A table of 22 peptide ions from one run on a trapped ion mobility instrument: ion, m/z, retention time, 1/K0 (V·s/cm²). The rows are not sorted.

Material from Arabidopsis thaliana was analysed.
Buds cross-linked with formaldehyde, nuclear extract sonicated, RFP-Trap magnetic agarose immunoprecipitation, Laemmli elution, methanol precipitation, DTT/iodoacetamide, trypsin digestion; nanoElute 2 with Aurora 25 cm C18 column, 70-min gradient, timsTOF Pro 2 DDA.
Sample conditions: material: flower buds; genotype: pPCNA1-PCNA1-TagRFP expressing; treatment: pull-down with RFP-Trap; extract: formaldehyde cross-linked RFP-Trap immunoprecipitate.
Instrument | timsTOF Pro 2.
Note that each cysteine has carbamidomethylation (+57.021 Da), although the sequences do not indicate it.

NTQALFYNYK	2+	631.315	35.6	0.923
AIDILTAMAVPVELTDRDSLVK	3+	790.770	77.1	0.938
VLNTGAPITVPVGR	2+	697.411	45.1	0.967
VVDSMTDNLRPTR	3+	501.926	21.6	0.814
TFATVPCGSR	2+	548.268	19.7	0.828
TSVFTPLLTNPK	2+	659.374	56.6	0.960
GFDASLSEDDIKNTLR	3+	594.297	45.7	0.856
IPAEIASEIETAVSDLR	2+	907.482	77.1	1.096
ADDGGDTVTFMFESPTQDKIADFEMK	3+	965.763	69.1	0.998
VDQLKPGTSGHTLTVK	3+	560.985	17.2	0.846
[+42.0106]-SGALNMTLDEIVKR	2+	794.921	69.9	1.080
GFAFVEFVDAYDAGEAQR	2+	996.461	73.8	1.146
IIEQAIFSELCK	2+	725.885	62.7	0.989
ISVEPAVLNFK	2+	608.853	57.0	0.902
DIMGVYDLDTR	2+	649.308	50.3	0.940
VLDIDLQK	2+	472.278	37.5	0.837
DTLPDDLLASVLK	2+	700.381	77.5	0.940
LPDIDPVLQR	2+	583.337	49.3	0.899
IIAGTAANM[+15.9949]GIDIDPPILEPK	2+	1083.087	65.7	1.183
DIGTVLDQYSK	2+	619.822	45.1	0.914
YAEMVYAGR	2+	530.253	21.8	0.836
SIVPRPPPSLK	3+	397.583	28.5	0.759